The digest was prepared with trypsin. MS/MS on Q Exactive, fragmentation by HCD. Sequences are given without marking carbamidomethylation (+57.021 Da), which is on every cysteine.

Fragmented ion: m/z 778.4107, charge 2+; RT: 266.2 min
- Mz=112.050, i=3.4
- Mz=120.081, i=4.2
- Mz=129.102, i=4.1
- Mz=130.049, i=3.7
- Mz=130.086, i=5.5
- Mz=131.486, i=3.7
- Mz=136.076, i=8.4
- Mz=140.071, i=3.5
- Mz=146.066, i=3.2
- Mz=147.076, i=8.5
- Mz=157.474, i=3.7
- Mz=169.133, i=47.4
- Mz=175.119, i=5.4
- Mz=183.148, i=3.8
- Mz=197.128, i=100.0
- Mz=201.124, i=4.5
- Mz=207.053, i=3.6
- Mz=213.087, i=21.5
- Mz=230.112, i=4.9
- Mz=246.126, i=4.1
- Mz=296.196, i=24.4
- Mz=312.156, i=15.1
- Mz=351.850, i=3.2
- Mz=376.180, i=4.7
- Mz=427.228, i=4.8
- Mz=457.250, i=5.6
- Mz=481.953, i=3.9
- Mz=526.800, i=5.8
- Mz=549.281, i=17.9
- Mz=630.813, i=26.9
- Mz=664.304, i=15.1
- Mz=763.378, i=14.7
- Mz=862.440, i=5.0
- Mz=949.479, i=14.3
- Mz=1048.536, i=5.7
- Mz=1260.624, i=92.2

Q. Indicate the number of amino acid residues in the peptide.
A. 14 residues in total.

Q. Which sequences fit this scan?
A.
#1 VPVPDVSVVDLTCR: 99%

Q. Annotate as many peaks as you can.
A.
  169.133 a2
  175.119 y1
  197.128 b2
  213.087 int. PD
  296.196 b3
  312.156 int. VPD
  549.281 y4
  630.813 y11^2
  664.304 y5
  763.378 y6
  862.440 y7
  949.479 y8
  1048.536 y9
  1260.624 y11

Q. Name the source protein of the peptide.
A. Glyceraldehyde-3-phosphate dehydrogenase (TRIADDRAFT_64020, B3RZS0, Trichoplax adhaerens), residues 234 to 247.

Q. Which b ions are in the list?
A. b2 and b3.

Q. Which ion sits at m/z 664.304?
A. That's y5 at m/z 664.304, in other words the last 5 residues (DLTCR), charge 1+.